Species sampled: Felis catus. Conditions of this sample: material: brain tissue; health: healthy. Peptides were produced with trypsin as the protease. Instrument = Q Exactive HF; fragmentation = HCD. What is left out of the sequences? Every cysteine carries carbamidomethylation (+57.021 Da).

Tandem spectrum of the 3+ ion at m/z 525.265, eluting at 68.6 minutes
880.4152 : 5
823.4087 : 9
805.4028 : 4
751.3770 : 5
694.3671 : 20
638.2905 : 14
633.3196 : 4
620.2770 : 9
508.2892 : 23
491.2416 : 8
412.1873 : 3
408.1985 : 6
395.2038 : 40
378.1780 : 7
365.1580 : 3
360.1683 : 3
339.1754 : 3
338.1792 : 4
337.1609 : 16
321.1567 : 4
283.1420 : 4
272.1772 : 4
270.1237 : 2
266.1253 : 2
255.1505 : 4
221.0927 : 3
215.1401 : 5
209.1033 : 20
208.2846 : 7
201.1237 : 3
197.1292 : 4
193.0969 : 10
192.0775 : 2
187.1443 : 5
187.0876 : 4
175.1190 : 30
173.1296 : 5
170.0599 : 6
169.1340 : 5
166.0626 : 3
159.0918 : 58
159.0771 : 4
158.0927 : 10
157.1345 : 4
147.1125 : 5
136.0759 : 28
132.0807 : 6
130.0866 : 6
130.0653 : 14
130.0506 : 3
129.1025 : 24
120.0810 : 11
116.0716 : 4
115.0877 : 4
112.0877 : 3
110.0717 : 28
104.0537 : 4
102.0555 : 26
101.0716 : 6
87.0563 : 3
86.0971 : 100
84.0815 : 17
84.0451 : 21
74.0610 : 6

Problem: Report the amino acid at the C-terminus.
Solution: It is arginine (R).

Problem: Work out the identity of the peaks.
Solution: y1 +R (175.1190); y2 +Y (338.1792); y3 +G (395.2038); y4 +L (508.2892); y5 +W (694.3671); y6 +E (823.4087); b2 +AH (209.1033); b3 +Q (337.1609); b4 +A (408.1985); b6 +TE (638.2905); b7 +I (751.3770); b8 +E (880.4152); y1-NH3 (158.0927); y2-NH3 (321.1567); y3-NH3 (378.1780); y5-NH3²⁺ (339.1754); y6-H2O (805.4028); b6-H2O (620.2770); internal GY-CO (193.0969); internal GY (221.0927); internal HQ (266.1253); T immonium (74.0610); E-H2O immonium (84.0451); L/I immonium (86.0971); Q immonium (101.0716); E immonium (102.0555); H immonium (110.0717); R-NH3 immonium (112.0877); Y immonium (136.0759); W immonium (159.0918)

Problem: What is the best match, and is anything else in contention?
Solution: AHQATEIEWLGYR
Reliability: 99%